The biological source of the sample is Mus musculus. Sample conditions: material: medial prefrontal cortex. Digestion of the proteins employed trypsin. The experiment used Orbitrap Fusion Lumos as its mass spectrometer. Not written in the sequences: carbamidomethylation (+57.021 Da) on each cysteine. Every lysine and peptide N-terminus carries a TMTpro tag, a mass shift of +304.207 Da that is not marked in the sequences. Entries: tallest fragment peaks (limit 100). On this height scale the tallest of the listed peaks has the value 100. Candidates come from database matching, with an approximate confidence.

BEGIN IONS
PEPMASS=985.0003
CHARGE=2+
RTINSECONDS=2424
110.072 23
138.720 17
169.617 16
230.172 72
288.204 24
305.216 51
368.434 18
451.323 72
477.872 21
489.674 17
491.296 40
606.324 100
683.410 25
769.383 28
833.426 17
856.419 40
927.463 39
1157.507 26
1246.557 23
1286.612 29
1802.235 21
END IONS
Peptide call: WDYSATEETMK
P(correct): 0.99
Monoisotopic mass: 1967.9796 Da
Mass error: +3.3 ppm
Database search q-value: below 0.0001
Taxon: Mus musculus
Order not shown by the fragments: T6-E8, T9-M10
Ion assignments: 606.324 b2+ | 451.323 y1+ | 305.216 tag ion | 856.419 b4+ | 491.296 b1+ | 927.463 b5+ | 769.383 b3+ | 683.410 y3+